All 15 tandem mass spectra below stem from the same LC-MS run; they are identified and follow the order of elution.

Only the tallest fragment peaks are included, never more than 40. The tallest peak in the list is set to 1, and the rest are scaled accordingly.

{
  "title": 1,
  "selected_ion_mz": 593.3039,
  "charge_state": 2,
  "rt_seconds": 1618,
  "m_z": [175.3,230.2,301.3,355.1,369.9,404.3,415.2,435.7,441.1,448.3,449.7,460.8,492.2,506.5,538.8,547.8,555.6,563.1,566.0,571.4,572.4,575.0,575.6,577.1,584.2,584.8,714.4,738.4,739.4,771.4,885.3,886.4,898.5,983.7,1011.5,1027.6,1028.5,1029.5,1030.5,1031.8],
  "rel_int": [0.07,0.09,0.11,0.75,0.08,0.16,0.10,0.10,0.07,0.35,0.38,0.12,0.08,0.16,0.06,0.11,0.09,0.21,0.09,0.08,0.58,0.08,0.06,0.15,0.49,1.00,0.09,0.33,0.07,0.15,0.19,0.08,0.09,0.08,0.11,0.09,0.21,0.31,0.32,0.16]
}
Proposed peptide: (+229.16)-ANGHEC(+57.02)IR (99%)
Share of listed intensity explained: 38%
Backbone bonds with an ion: 7 of 7
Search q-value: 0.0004
Organism: Paratrimastix pyriformis
Matched peaks:
175.3	y1
301.3	b1
369.9	b5 2+
415.2	b2
448.3	y3
449.7	b6 2+
506.5	b7 2+
577.1	y4
584.2	precursor-H2O 2+
714.4	y5
738.4	b5
739.4	b5 M+1
771.4	y6
885.3	y7
886.4	y7 M+1
898.5	b6
1011.5	b7

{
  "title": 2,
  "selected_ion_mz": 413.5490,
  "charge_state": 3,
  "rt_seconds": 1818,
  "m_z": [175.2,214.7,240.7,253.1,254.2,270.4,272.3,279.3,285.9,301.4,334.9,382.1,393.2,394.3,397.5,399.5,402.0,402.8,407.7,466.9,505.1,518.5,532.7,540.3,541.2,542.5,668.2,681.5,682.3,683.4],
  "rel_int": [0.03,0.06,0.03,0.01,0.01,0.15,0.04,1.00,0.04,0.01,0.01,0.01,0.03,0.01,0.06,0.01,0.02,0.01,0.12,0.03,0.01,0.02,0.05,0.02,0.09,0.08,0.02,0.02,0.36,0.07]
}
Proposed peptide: (+229.16)-YSSDERPR (99%)
Share of listed intensity explained: 81%
Backbone bonds with an ion: 5 of 7
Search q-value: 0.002
Organism: Paratrimastix pyriformis
Matched peaks:
175.2	y1
214.7	y3 2+
270.4	y4-H2O 2+
272.3	y2
279.3	y4 2+
393.2	b1
397.5	b5-H2O 2+
407.7	precursor-H2O 3+
532.7	b7 2+
682.3	b4
683.4	b4 M+1

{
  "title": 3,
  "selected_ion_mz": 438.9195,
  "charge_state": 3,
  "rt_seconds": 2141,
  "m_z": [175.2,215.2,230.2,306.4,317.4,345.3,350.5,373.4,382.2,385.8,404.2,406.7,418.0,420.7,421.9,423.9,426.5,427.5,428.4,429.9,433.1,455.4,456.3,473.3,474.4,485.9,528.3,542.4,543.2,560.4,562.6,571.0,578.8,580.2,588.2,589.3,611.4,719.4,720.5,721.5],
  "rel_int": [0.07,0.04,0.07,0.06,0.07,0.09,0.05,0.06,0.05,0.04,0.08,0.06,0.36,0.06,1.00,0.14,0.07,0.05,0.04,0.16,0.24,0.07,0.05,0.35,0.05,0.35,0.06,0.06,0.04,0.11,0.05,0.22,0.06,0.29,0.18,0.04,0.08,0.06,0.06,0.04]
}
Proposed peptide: (+229.16)-RGQGVDQIGR (99%)
Share of listed intensity explained: 54%
Backbone bonds with an ion: 5 of 9
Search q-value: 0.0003
Organism: Paratrimastix pyriformis
Matched peaks:
175.2	y1
345.3	y3
421.9	b6 2+
433.1	precursor-H2O 3+
473.3	y4
474.4	y4 M+1
485.9	b7 2+
542.4	b8 2+
571.0	b9 2+
588.2	y5
589.3	y5 M+1
611.4	b4-NH3

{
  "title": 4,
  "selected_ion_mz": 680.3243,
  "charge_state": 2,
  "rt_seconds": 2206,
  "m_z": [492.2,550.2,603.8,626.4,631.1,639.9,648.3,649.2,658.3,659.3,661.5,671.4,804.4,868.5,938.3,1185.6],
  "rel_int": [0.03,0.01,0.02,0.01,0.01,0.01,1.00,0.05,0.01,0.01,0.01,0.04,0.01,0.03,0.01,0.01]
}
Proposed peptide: (+229.16)-QM(+15.99)YAESTER (90%)
Share of listed intensity explained: 9%
Backbone bonds with an ion: 2 of 8
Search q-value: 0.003
Organism: Paratrimastix pyriformis
Matched peaks:
492.2	y4
671.4	precursor-H2O 2+
868.5	b5
1185.6	b8

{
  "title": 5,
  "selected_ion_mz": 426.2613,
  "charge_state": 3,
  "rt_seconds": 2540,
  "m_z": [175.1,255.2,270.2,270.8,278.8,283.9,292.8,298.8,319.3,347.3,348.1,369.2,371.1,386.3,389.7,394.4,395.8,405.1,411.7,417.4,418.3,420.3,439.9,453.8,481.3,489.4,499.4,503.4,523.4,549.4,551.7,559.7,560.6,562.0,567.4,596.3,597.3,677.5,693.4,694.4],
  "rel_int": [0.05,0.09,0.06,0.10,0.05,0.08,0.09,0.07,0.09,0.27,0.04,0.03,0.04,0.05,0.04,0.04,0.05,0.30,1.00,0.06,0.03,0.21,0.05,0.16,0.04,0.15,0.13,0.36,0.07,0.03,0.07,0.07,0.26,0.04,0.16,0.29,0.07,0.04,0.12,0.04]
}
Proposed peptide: (+229.16)-RPTPPGAVPR (99%)
Share of listed intensity explained: 44%
Backbone bonds with an ion: 7 of 9
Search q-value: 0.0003
Organism: Paratrimastix pyriformis
Matched peaks:
175.1	y1
255.2	y2-NH3
292.8	b3 2+
298.8	y6 2+
347.3	y7 2+
371.1	y3
386.3	b1
420.3	precursor-H2O 3+
453.8	b7 2+
499.4	y5
503.4	b8 2+
567.4	b3-NH3
596.3	y6
597.3	y6 M+1
693.4	y7
694.4	y7 M+1

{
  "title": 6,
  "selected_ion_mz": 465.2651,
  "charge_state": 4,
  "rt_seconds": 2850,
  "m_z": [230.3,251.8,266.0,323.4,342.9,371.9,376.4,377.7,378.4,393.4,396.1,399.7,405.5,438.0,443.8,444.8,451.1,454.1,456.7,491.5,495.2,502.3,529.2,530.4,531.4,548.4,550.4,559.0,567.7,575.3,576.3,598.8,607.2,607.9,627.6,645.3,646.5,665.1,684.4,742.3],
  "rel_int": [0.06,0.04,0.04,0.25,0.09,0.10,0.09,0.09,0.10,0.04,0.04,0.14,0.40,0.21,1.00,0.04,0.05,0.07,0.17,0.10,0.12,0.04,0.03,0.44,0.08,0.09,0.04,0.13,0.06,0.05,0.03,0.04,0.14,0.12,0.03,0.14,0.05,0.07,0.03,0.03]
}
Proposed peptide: (+229.16)-YHPDK(+229.16)NPGDK(+229.16) (99%)
Share of listed intensity explained: 73%
Backbone bonds with an ion: 7 of 9
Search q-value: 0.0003
Organism: Paratrimastix pyriformis
Matched peaks:
323.4	y4 2+
371.9	b4 2+ or y5-NH3 2+
376.4	y1
393.4	b1
405.5	b6 3+
438.0	b7 3+ or y8-H2O 3+
443.8	y8 3+
456.7	b8 3+
491.5	y2
495.2	b9 3+
502.3	a2
530.4	b2
531.4	b2 M+1
548.4	y3
559.0	y6 2+
645.3	y4
646.5	y4 M+1
665.1	y8 2+
684.4	b8 2+

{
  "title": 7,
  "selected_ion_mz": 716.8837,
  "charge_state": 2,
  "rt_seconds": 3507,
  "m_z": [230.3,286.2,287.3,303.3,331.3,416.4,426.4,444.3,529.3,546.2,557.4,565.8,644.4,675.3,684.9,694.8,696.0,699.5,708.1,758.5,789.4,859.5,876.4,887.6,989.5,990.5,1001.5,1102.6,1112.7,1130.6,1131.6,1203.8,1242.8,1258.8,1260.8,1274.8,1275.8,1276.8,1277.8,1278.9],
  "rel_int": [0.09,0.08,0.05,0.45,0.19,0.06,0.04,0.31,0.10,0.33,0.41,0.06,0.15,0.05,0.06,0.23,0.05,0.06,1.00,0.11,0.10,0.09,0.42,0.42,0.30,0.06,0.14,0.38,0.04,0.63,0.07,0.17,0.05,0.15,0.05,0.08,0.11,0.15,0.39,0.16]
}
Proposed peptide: (+229.16)-TLLSNENEQR (99%)
Share of listed intensity explained: 78%
Backbone bonds with an ion: 9 of 9
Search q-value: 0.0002
Organism: Paratrimastix pyriformis
Matched peaks:
286.2	y2-NH3
303.3	y2 or a1
331.3	b1
416.4	a2
426.4	b2-H2O
444.3	b2
529.3	a3 or y4-NH3
546.2	y4
557.4	b3
644.4	b4
675.3	y5
708.1	precursor-H2O 2+
758.5	b5
789.4	y6
859.5	y7-NH3 or a6
876.4	y7
887.6	b6
989.5	y8
990.5	y8 M+1
1001.5	b7
1102.6	y9
1112.7	b8-H2O
1130.6	b8
1131.6	b8 M+1
1258.8	b9

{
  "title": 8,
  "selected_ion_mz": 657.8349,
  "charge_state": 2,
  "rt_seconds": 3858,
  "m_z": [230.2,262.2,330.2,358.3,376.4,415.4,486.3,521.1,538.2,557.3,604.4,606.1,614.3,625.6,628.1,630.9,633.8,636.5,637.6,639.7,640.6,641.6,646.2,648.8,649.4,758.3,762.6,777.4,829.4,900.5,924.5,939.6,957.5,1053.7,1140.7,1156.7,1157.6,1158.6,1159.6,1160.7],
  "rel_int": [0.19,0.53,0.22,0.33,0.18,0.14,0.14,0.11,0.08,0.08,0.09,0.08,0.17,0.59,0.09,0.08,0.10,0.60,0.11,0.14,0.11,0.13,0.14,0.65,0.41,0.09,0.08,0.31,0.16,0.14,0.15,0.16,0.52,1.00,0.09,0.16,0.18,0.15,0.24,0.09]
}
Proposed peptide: (+229.16)-QGAAGYFESR (99%)
Share of listed intensity explained: 53%
Backbone bonds with an ion: 9 of 9
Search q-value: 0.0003
Organism: Paratrimastix pyriformis
Matched peaks:
262.2	y2
330.2	a1
358.3	b1
415.4	b2 or y7 2+
486.3	b3
538.2	y4
557.3	b4
614.3	b5
648.8	precursor-H2O 2+
758.3	y6
777.4	b6
829.4	y7
900.5	y8
924.5	b7
957.5	y9
1053.7	b8
1140.7	b9

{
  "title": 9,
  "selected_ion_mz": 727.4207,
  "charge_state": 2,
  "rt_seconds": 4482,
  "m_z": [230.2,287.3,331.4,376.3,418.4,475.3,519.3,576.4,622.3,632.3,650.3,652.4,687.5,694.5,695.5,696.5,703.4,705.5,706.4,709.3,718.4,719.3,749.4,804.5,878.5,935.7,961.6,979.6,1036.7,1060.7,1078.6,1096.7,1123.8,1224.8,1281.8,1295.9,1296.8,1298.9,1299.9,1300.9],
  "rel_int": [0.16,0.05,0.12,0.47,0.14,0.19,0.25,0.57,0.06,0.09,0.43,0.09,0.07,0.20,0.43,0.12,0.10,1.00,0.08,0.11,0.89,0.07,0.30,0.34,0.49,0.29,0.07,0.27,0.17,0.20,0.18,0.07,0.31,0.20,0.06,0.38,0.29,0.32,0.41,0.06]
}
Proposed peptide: (+229.16)-TSTMVETVK(+229.16) (99%)
Share of listed intensity explained: 69%
Backbone bonds with an ion: 8 of 8
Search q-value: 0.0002
Organism: Paratrimastix pyriformis
Matched peaks:
331.4	b1
376.3	y1
418.4	b2
475.3	y2
519.3	b3
576.4	y3
622.3	a4
632.3	b4-H2O
650.3	b4
687.5	y4-H2O
705.5	y4
706.4	y4 M+1
718.4	precursor-H2O 2+
749.4	b5
804.5	y5
878.5	b6
935.7	y6
961.6	b7-H2O
979.6	b7
1036.7	y7
1060.7	b8-H2O
1078.6	b8
1123.8	y8

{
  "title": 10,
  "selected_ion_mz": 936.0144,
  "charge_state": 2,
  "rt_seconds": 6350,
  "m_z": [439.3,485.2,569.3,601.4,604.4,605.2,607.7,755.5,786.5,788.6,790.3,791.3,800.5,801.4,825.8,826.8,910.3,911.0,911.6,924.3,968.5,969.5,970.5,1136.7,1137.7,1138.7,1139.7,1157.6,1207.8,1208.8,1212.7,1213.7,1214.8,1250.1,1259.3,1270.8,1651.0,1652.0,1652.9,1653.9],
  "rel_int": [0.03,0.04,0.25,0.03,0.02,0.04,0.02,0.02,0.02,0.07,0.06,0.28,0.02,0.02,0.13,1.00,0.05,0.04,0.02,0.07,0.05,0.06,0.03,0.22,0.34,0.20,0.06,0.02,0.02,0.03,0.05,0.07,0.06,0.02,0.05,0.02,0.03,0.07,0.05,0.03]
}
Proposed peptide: (+229.16)-TYYEIEELPQK(+229.16) (90%)
Share of listed intensity explained: 2%
Backbone bonds with an ion: 3 of 10
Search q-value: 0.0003
Organism: Paratrimastix pyriformis
Matched peaks:
601.4	y3
786.5	b4
1157.6	b7
1270.8	b8

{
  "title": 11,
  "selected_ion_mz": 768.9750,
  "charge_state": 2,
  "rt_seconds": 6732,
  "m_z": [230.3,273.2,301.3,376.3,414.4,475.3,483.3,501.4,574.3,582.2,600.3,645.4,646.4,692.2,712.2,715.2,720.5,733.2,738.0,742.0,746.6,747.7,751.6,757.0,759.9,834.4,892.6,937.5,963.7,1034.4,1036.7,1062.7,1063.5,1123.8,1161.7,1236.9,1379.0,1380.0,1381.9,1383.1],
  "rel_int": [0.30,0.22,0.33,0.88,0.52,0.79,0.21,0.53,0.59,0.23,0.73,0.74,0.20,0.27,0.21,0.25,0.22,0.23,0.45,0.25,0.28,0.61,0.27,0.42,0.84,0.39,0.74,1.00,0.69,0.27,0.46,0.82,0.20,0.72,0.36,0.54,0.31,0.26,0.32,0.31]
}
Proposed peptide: (+229.16)-ALSVYEAVVK(+229.16) (99%)
Share of listed intensity explained: 69%
Backbone bonds with an ion: 8 of 9
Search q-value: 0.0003
Organism: Paratrimastix pyriformis
Matched peaks:
273.2	a1
301.3	b1
376.3	y1
414.4	b2
475.3	y2
483.3	b3-H2O
501.4	b3
574.3	y3
582.2	b4-H2O
600.3	b4
645.4	y4
646.4	y4 M+1
759.9	precursor-H2O 2+
892.6	b6
937.5	y6
963.7	b7
1036.7	y7
1062.7	b8
1063.5	b8 M+1
1123.8	y8
1161.7	b9
1236.9	y9

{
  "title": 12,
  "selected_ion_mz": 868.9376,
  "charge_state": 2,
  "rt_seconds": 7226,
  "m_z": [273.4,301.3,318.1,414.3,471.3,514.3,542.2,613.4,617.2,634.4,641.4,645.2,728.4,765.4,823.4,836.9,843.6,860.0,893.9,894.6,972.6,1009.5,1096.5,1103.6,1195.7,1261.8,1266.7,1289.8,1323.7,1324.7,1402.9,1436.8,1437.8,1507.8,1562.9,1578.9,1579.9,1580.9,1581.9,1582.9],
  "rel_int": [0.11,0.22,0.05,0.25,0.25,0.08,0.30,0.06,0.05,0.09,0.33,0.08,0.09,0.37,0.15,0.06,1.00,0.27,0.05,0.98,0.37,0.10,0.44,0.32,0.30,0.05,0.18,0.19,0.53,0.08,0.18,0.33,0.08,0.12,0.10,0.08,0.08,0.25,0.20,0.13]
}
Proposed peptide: (+229.16)-ALGAVSDEMWLC(+57.02)R (99%)
Share of listed intensity explained: 87%
Backbone bonds with an ion: 12 of 12
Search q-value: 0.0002
Organism: Paratrimastix pyriformis
Matched peaks:
273.4	a1
301.3	b1
318.1	y2-NH3
414.3	b2
471.3	b3
514.3	a4
542.2	b4
613.4	a5
617.2	y4-NH3
634.4	y4
641.4	b5
728.4	b6
765.4	y5
843.6	b7
860.0	precursor-H2O 2+
894.6	y6
972.6	b8
1009.5	y7
1096.5	y8
1103.6	b9
1195.7	y9
1261.8	a10
1266.7	y10
1289.8	b10
1323.7	y11
1324.7	y11 M+1
1402.9	b11
1436.8	y12
1437.8	y12 M+1
1562.9	b12

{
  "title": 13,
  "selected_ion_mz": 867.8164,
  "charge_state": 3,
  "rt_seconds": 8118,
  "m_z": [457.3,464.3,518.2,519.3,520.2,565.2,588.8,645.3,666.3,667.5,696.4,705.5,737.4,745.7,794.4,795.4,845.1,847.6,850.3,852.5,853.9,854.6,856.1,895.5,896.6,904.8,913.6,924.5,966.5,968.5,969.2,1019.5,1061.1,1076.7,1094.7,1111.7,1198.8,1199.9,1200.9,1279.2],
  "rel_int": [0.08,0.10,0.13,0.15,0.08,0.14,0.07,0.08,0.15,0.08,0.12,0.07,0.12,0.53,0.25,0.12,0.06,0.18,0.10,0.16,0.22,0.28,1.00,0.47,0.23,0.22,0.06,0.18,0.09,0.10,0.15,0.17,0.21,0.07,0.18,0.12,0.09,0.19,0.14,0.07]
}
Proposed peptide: (+229.16)-GGIPLDIPTTLTVQATGATTTTSR (90%)
Share of listed intensity explained: 40%
Backbone bonds with an ion: 8 of 23
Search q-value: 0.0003
Organism: Paratrimastix pyriformis
Matched peaks:
457.3	b3
464.3	y4
565.2	y5
666.3	y6
737.4	y7
745.7	b13-H2O 2+
794.4	y8
795.4	y8 M+1
853.9	y17 2+ or b15 2+
895.5	b7 or y9
904.8	b16 2+
966.5	y10
1019.5	b19 2+
1094.7	y11

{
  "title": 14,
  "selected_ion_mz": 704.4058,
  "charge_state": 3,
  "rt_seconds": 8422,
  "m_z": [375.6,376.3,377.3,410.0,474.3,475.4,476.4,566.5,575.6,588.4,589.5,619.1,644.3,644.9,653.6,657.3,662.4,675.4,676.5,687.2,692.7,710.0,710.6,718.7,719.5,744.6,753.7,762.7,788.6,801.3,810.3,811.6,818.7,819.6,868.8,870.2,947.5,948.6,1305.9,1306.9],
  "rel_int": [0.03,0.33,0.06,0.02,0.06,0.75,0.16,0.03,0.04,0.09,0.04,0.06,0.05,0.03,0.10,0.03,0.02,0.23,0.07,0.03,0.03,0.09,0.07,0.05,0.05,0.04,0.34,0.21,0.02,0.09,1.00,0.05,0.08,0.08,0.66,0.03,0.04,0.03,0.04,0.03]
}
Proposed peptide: (+229.16)-IQSFLESDSSISLVK(+229.16) (99%)
Share of listed intensity explained: 85%
Backbone bonds with an ion: 8 of 14
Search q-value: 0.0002
Organism: Paratrimastix pyriformis
Matched peaks:
376.3	y1
377.3	y1 M+1
475.4	y2
476.4	y2 M+1
566.5	b8-H2O 2+
575.6	b8 2+
588.4	y3
589.5	y3 M+1
619.1	b9 2+
653.6	b10-H2O 2+
662.4	b10 2+
675.4	y4
676.5	y4 M+1
710.0	b11-H2O 2+
753.7	b12-H2O 2+
762.7	b12 2+
788.6	y5
810.3	b13-H2O 2+
818.7	b5 or b13 2+
868.8	b14 2+
947.5	b6
948.6	b6 M+1

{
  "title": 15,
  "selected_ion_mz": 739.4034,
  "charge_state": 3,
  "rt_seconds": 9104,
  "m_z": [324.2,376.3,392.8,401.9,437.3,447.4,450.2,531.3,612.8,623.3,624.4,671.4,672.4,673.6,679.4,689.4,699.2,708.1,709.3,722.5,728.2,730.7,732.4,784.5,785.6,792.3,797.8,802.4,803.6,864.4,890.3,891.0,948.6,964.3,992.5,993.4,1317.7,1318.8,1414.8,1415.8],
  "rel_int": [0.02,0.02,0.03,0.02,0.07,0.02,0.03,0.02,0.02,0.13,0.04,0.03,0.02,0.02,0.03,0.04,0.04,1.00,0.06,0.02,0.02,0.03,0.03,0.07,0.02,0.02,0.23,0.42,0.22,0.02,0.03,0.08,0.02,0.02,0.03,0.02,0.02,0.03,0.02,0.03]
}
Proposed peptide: (+229.16)-TLSASLPPEVQQLWFDR (99%)
Share of listed intensity explained: 80%
Backbone bonds with an ion: 9 of 16
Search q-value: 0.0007
Matched peaks:
437.3	y3
531.3	b3
623.3	y4
624.4	y4 M+1
671.4	b5-H2O
672.4	b5-H2O M+1
689.4	b5
708.1	y11 2+
784.5	b6-H2O
785.6	b6-H2O M+1
797.8	b13 2+
802.4	b6
803.6	b6 M+1
864.4	y6
964.3	b15 2+
992.5	y7
993.4	y7 M+1
1317.7	y10
1414.8	y11

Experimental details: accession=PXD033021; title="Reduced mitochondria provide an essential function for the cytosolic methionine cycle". The sample is from Paratrimastix pyriformis. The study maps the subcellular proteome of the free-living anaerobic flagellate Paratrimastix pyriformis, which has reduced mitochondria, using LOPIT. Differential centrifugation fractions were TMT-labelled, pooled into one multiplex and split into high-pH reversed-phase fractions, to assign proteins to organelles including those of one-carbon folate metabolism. Conditions of this sample: material: cells; tmt channels: differential centrifugation subcellular fractions (LOPIT). The peptides come from proteins digested with trypsin. Spectra from Orbitrap Fusion, fragmentation method CID. Fragment m/z values are accurate only to about 0.5.